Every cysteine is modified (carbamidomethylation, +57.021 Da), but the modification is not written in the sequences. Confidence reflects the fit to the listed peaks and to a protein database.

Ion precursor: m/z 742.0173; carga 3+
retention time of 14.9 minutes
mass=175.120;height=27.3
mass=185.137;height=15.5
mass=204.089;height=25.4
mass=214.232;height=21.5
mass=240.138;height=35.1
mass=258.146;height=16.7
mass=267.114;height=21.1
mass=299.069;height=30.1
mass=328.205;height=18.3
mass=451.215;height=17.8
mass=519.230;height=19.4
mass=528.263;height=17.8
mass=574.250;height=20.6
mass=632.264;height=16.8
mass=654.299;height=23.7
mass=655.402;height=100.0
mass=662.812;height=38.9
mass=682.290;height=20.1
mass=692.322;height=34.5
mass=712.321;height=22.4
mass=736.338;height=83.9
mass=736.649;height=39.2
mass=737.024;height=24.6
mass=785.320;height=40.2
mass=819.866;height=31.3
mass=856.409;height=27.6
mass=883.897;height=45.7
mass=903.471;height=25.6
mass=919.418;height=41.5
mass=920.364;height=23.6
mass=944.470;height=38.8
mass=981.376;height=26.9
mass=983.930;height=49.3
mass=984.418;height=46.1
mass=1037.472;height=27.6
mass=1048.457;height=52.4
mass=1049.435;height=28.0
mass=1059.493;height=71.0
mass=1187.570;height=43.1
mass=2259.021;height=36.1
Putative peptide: KEEAGAGEQHQDCEPAAAAVR
Confidence: firm, 99%
PTMs: only the fixed ones
Chemical formula: C89H142N30O35S
Monoisotopic mass: 2222.9975 Da
Precursor mass error: +14.7 ppm
Matched intensity: 54%
Backbone bonds with an ion: 11 of 20
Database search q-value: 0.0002
Source protein: Ubinuclein-1 (UBN1, Q9NPG3)
Precursor neutral mass: 2223.030 Da
Order not fixed by the main ion series: G5-A6, G7-Q9, C13-E14, P15-V20
Peak identities: y1 175.120; b2-H2O 240.138; b2 258.146; b10(2+) 519.230; b11-H2O(2+) 574.250; b12-NH3(2+) 632.264; y12-NH3(2+) 654.299; y12(2+) 662.812; precursor-NH3(3+) 736.338; b14(2+) 785.320; y15(2+) 819.866; y17(2+) 883.897; y18(2+) 919.418; y9 944.470; y19(2+) 983.930; b10 1037.472; y20(2+) 1048.457; y10 1059.493; y11 1187.570

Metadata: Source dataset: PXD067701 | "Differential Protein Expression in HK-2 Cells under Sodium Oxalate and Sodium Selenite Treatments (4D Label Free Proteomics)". The specimen is from Homo sapiens. Protein cleavage by trypsin. Instrument: Q Exactive; fragmentation: HCD.